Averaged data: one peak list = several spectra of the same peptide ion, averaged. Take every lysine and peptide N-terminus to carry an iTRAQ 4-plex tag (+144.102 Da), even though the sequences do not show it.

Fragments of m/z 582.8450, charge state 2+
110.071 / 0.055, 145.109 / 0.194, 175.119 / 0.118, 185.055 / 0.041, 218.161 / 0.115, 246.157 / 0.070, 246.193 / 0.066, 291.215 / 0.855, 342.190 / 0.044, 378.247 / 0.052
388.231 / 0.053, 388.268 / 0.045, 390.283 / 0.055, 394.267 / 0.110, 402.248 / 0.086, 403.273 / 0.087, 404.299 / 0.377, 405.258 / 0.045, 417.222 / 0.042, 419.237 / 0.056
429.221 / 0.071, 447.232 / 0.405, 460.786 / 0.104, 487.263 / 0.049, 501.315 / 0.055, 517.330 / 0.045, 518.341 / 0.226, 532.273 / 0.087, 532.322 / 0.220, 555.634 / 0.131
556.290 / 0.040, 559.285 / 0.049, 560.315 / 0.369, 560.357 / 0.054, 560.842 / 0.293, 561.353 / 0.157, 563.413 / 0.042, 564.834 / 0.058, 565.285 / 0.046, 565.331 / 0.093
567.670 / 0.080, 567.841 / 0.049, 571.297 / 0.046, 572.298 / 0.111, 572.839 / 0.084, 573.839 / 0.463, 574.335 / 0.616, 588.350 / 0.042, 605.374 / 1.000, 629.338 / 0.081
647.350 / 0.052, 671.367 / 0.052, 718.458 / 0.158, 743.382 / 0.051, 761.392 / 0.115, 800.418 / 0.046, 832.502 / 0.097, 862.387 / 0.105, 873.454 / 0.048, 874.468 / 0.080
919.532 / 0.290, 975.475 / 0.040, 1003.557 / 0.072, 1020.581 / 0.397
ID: TSNISNLK
Match probability: 99%
Alternative assignments: none
Modifications: only the fixed ones | Theoretical neutral mass: 1163.6754 Da | Matched intensity: 65%
Peaks accounted for: 145.109 cleaved tag | 218.161 a1 | 246.157 b1 | 291.215 y1 | 404.299 y2 | 419.237 a3 | 429.221 b3-H2O | 447.232 b3 | 501.315 y3-NH3 | 518.341 y3 | 532.322 a4 | 560.315 b4 | 573.839 prec-H2O^2+ | 574.335 prec-NH3^2+ | 588.350 y4-NH3 | 605.374 y4 | 629.338 b5-H2O | 647.350 b5 | 718.458 y5 | 743.382 b6-H2O | 761.392 b6 | 832.502 y6 | 874.468 b7 | 919.532 y7

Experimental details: The sample derives from Plasmodium falciparum. Fragmentation was carried out by HCD.